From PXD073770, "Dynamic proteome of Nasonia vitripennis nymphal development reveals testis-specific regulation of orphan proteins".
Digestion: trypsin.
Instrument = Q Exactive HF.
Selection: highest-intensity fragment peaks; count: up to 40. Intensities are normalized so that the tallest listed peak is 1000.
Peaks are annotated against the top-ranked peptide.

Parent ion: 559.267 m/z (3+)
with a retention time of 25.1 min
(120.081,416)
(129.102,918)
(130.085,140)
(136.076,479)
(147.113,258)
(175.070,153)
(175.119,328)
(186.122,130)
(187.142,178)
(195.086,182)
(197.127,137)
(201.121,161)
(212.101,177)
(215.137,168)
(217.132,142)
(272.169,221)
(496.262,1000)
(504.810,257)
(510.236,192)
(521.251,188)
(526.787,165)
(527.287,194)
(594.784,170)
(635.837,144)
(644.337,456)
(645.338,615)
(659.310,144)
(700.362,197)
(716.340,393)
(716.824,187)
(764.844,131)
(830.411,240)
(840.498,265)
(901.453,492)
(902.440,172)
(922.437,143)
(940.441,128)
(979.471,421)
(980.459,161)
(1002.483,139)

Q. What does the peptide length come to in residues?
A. 15 residues in total.

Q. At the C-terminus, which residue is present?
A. Residue: arginine (R).

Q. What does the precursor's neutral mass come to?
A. Take the m/z, subtract 1.00728, multiply what remains by 3, and you get 1674.779 Da.

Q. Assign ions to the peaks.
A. {"496.262": "y4+", "120.081": "imm F", "716.340": "y13++", "175.119": "y1+", "521.251": "y10++", "594.784": "y11++", "659.310": "y12++", "922.437": "y9-H2O+", "217.132": "a2+", "940.441": "y9+"}

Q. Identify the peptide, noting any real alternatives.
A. FPNEFTSGDGKPSHR, confident, 99%

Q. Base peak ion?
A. Peak m/z 496.262 -> y4+: the last 4 residues (PSHR), charge 1+.

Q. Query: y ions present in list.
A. y1, y4, y9, y10, y11, y12 and y13.

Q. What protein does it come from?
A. Beta-ureidopropionase (A0A7M7QPC0), residues 292 to 306 (other genes whose proteins hold it: 1).

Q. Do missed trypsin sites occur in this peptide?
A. No site was missed.